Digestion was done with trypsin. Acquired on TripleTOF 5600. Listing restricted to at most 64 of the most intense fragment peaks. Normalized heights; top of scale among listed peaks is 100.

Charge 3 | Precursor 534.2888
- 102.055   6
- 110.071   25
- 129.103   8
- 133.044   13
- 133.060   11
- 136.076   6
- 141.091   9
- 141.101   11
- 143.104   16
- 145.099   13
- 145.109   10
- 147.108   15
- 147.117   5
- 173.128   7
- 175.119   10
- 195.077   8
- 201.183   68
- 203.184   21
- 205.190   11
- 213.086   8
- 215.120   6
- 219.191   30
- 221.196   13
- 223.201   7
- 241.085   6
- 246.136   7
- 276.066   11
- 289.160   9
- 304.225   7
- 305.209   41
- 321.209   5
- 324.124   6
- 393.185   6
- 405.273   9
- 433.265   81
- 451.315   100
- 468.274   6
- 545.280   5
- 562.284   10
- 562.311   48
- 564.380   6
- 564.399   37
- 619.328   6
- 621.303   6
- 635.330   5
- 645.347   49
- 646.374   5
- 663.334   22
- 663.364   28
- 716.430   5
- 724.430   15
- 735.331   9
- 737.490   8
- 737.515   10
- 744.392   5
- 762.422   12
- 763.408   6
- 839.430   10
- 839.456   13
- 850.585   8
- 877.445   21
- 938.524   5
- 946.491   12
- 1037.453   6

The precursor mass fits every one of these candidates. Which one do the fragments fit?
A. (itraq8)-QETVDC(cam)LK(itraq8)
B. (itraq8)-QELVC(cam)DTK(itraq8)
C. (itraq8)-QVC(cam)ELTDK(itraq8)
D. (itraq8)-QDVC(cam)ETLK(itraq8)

A, peptide (itraq8)-QETVDC(cam)LK(itraq8). The matched b and y ions number 10 for A, 3 for B, 2 for C and 3 for D.

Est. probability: 0.99
Ions assigned:
451.315: y(1)
433.265: b(1)
645.347: b(3)-H2O
562.311: b(2)
305.209: cleaved tag
564.399: y(2)
663.364: b(3)
877.445: b(5)
724.430: y(3)
133.044: imm(C(cam))
839.456: y(4)
762.422: b(4)
276.066: DC(cam) internal
405.273: a(1)
102.055: imm(E)
938.524: y(5)
545.280: b(2)-NH3